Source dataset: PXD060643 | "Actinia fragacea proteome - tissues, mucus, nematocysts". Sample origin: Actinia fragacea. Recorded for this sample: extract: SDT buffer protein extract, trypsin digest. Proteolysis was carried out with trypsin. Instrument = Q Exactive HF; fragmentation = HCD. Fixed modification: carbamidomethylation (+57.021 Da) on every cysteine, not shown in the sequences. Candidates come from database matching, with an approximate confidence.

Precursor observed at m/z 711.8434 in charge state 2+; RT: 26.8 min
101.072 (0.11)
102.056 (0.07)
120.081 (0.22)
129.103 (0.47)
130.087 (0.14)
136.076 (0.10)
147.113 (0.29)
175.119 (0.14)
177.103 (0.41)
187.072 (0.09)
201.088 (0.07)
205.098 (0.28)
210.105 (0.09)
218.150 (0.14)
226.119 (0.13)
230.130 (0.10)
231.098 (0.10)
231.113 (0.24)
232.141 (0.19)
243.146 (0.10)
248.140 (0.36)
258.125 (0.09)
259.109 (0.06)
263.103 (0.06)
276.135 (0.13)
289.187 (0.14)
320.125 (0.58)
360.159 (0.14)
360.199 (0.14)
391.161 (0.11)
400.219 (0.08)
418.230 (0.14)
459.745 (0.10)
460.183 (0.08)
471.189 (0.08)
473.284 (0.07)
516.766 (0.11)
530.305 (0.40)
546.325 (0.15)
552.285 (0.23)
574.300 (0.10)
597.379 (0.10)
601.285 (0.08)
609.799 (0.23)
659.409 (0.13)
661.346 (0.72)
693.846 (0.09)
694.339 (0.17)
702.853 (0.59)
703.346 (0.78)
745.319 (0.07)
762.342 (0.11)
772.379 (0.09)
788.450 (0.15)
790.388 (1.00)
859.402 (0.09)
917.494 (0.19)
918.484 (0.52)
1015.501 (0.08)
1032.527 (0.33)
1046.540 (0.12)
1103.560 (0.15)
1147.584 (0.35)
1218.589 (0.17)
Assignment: GFDANKEMGLQGR [0.99]
Calculated monoisotopic mass: 1421.6721 Da
Precursor mass error: +0.1 ppm
Intensity explained: 53%
Bonds covered: 11 of 12
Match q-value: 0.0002
Observed mass: 1421.672 Da
Residues whose order the peaks leave open: G1-F2
Interpreted peaks: {"175.12": "y_1", "232.14": "y_2", "360.20": "y_3", "473.28": "y_4", "530.31": "y_5", "661.35": "y_6", "790.39": "y_7", "918.48": "y_8", "459.75": "y_8 2+", "1032.53": "y_9", "516.77": "y_9 2+", "1103.56": "y_10", "552.29": "y_10 2+", "1218.59": "y_11", "609.80": "y_11 2+", "205.10": "b_2", "320.13": "b_3", "391.16": "b_4", "762.34": "b_7", "772.38": "y_7-H2O", "1015.50": "y_9-NH3", "601.29": "y_11-NH3 2+", "745.32": "b_7-NH3", "177.10": "a_2", "187.07": "int(DA)", "243.15": "int(NK)", "263.10": "int(FD)", "101.07": "imm. Q", "102.06": "imm. E", "120.08": "imm. F"}